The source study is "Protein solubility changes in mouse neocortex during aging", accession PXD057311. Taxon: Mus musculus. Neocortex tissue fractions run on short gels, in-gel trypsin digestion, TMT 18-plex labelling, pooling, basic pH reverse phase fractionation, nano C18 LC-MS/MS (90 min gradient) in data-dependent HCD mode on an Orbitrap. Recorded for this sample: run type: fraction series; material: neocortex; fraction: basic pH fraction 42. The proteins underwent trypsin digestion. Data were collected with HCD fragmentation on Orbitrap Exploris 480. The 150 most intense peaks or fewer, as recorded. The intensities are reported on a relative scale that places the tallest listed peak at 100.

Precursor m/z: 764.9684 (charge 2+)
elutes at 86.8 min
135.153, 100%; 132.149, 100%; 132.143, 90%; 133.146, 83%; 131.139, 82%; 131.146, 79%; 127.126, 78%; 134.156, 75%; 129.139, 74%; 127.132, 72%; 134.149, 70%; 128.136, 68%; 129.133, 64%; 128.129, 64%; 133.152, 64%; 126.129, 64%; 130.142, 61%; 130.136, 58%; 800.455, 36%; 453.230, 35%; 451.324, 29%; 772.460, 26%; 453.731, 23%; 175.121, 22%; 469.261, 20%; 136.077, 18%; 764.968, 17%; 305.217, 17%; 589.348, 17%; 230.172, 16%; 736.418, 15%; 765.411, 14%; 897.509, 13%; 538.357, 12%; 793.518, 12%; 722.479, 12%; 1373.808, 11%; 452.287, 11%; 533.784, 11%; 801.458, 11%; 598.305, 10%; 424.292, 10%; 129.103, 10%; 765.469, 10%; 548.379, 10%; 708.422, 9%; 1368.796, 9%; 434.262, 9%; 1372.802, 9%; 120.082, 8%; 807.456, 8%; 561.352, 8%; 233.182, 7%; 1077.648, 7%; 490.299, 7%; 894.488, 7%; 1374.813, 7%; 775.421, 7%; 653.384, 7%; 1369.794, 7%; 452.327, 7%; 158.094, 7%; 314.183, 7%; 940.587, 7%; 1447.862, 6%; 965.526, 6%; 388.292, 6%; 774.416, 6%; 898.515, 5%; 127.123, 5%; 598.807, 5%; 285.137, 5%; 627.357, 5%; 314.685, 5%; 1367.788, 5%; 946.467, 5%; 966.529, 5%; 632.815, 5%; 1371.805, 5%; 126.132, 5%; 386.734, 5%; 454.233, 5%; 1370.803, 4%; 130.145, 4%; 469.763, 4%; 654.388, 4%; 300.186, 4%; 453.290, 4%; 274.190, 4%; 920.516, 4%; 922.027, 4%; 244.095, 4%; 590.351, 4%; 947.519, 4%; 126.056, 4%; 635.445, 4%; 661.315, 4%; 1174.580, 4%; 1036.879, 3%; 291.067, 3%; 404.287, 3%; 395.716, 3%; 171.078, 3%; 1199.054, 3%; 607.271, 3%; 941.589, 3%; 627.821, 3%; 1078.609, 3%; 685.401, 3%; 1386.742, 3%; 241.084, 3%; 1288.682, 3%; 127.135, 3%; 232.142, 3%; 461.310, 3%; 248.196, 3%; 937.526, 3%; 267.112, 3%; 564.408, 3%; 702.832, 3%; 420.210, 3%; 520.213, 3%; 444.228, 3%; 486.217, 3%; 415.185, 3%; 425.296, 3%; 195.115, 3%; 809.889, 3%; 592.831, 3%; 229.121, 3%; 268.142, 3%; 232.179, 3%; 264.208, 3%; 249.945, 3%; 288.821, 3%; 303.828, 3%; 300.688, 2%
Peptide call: [TMTpro]-FHFASALK[TMTpro] (firm, 99%)
Modifications: a TMTpro tag on the N-terminus and a TMTpro tag on K8 | Molecular formula: C61[13C]14H115N13[15N]4O16 | Calculated monoisotopic mass: 1527.9059 Da | Residues whose order the peaks leave open: none
Peak labels:
135.153 reporter ion
132.149 reporter ion
132.143 reporter ion
133.146 reporter ion
131.139 reporter ion
131.146 reporter ion
127.126 reporter ion
134.156 reporter ion
129.139 reporter ion
127.132 reporter ion
134.149 reporter ion
128.136 reporter ion
129.133 reporter ion
128.129 reporter ion
133.152 reporter ion
126.129 reporter ion
130.142 reporter ion
130.136 reporter ion
451.324 y1
764.968 prec 2+
305.217 intact tag
589.348 b2
736.418 b3
793.518 y5
722.479 y4
452.287 b1
424.292 a1
765.469 prec 2+ isotope
708.422 a3
120.082 Imm-F
807.456 b4
561.352 a2
1077.648 y7
894.488 b5
452.327 y1 isotope
940.587 y6
965.526 b6
127.123 reporter ion
966.529 b6 isotope
126.132 reporter ion
130.145 reporter ion
453.290 b1 isotope
590.351 b2 isotope
947.519 b6-H2O
635.445 y3
941.589 y6 isotope
1078.609 b7
127.135 reporter ion
937.526 a6
564.408 y2
425.296 a1 isotope